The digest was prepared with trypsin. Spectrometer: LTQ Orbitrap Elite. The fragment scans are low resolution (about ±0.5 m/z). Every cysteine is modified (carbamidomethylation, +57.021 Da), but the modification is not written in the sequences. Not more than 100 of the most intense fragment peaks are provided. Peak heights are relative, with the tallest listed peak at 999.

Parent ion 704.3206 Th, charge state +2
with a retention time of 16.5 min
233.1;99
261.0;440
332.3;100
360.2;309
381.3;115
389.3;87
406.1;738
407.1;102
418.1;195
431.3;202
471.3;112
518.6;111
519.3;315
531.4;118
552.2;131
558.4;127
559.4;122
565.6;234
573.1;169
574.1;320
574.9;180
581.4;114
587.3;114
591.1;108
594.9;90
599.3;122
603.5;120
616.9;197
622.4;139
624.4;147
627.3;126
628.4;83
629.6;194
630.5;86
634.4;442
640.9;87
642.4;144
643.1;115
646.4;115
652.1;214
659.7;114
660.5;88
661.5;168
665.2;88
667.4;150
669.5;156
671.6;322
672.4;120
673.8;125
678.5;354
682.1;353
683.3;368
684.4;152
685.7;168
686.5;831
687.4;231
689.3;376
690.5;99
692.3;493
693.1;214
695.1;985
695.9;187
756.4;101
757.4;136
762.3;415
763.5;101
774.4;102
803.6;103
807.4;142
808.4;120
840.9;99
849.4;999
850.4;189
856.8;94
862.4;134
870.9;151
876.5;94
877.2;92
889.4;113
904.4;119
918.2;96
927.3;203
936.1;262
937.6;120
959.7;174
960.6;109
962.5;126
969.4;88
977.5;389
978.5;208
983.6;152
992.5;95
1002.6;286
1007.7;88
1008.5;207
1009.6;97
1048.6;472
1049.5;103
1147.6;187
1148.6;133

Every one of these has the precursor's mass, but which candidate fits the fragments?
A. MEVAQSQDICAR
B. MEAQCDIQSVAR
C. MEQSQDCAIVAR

The answer is A.

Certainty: 0.99
Marked peaks: y3 (406.1) | y4 (519.3) | y5 (634.4) | y6 (762.3) | y7 (849.4) | y8 (977.5) | y9 (1048.6) | y10 (1147.6) | b2 (261.0) | b3 (360.2) | b4 (431.3) | b6 (646.4) | b7 (774.4) | b8 (889.4) | b9 (1002.6) | b7-H2O (756.4) | b7-NH3 (757.4) | a2 (233.1) | a3 (332.3) | precursor-H2O 2+ (695.1) | y3 isotope (407.1) | y6 isotope (763.5) | y7 isotope (850.4) | y8 isotope (978.5) | y9 isotope (1049.5) | y10 isotope (1148.6)